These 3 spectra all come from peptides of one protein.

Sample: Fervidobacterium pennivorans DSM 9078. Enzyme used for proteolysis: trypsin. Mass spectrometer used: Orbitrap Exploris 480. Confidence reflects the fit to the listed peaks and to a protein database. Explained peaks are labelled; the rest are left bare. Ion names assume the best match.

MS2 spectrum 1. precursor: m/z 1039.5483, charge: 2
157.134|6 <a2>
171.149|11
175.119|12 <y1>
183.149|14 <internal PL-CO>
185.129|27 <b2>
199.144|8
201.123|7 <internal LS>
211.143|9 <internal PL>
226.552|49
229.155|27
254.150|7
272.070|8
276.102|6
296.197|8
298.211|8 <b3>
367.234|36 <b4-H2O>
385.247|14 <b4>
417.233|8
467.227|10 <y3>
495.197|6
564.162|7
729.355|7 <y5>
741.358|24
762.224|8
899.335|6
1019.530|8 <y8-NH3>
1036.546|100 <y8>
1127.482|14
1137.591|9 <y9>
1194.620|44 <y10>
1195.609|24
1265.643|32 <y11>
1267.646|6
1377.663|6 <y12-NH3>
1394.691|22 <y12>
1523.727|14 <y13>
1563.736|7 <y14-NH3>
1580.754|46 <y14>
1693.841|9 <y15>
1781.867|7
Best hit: IALSIGEEAGTPPLYVYER - 99%

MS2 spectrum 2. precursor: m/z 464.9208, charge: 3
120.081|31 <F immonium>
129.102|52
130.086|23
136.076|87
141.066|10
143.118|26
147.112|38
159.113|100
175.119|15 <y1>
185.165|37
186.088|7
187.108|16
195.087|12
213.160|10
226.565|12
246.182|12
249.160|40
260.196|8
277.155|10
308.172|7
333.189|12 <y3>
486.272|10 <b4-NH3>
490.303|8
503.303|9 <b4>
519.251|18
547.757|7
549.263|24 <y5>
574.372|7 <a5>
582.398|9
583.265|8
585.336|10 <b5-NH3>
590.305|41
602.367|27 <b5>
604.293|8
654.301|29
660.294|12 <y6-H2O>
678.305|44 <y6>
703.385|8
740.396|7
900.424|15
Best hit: KFLNVIESESAR - 99%

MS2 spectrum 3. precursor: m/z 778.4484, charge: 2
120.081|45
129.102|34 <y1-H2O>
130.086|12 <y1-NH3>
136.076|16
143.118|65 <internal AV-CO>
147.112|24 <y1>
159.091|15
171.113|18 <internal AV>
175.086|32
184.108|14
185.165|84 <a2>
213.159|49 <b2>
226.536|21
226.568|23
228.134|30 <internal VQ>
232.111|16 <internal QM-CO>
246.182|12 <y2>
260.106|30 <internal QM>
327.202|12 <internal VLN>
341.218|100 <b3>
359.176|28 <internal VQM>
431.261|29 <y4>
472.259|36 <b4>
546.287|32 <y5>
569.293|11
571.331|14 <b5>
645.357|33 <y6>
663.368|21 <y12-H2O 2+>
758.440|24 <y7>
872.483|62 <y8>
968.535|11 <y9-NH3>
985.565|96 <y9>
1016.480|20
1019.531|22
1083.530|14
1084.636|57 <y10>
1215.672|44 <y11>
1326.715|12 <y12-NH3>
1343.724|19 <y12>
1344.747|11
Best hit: LVQMVLNLVDNAVK - 99%

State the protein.
histidine kinase (Ferpe_0081, H9U9Q0).

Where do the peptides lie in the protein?
IALSIGEEAGTPPLYVYER (36-54), KFLNVIESESAR (225-236), LVQMVLNLVDNAVK (303-316).

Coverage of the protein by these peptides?
The coverage comes to 45 of 429 residues, or 10%.